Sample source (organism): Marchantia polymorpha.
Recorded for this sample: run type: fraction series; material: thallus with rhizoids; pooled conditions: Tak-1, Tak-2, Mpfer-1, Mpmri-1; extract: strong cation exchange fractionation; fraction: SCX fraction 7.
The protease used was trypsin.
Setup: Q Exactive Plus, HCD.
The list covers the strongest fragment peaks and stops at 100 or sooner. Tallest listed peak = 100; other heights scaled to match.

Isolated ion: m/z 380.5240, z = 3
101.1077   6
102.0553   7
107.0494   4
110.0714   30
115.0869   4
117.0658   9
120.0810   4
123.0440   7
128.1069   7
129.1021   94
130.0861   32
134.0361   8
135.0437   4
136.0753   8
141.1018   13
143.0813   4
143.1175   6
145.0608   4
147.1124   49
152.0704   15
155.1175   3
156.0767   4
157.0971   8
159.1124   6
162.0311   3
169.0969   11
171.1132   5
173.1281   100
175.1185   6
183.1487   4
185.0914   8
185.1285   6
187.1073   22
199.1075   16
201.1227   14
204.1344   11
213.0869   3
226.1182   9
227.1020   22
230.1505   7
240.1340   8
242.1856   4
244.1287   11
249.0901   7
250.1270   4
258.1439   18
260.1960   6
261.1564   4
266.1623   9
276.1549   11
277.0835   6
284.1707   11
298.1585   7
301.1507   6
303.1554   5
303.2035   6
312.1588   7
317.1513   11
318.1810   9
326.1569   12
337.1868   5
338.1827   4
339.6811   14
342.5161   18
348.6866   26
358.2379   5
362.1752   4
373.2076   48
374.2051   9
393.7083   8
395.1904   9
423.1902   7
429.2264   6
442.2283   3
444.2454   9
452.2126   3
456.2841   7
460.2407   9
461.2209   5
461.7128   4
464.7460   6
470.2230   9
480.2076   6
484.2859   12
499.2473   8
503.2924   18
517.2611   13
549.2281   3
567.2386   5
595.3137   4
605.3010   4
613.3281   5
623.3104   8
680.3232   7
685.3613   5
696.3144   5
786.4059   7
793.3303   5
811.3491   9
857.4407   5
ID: TVATAVSSM(+15.99)EK
ID confidence: 0.98
Alternative assignments: none
Mods: oxidation on M9
Precursor error: -3.3 ppm
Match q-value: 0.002
Measured neutral mass: 1138.550 Da
Order not shown by the fragments: T1-V2, A3-T4, V6-S8
Assigned peaks: 101.11 imm K; 102.06 imm E; 129.10 y1-H2O; 130.09 y1-NH3; 147.11 y1; 173.13 a2; 201.12 b2; 226.12 int. ATA-H2O; 244.13 int. ATA; 258.14 y2-H2O; 276.15 y2; 373.21 b4; 423.19 y3; 444.25 b5; 461.22 y9-H2O(2+); 461.71 y9-NH3(2+); 470.22 y9(2+)